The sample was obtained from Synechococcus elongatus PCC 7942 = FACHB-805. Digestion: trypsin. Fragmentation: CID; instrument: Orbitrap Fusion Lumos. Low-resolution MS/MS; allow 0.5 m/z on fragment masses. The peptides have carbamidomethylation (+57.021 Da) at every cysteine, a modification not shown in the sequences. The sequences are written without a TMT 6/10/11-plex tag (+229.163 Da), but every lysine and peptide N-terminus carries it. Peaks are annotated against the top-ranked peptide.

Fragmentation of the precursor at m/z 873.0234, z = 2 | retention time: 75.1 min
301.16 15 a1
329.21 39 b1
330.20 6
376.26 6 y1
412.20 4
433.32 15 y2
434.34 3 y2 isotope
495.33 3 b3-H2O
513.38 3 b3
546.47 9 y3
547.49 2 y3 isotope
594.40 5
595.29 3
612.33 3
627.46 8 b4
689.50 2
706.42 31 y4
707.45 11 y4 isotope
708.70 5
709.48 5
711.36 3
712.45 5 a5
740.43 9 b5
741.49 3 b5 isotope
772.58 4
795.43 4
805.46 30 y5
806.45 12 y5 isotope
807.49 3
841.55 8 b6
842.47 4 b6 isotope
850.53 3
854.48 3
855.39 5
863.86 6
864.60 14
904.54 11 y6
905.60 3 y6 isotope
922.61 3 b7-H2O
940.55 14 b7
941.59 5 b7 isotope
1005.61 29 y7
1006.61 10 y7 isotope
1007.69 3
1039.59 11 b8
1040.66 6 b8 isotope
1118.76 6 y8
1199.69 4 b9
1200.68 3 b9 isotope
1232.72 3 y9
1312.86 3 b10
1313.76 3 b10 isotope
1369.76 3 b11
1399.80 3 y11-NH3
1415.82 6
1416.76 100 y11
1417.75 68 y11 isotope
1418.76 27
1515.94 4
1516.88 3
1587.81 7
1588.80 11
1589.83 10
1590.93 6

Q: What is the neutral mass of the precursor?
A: 1744.032 Da. Working: subtract the proton mass 1.00728 from the m/z, then multiply by 2.

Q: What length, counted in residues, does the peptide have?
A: Length: 12 residues.

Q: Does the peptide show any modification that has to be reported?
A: None.

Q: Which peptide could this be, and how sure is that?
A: VPSNITVVCLGK
Match confidence: confident

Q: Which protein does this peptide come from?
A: Deoxycytidine triphosphate deaminase (Synpcc7942_1900, Q31LY9), residues 105 to 116.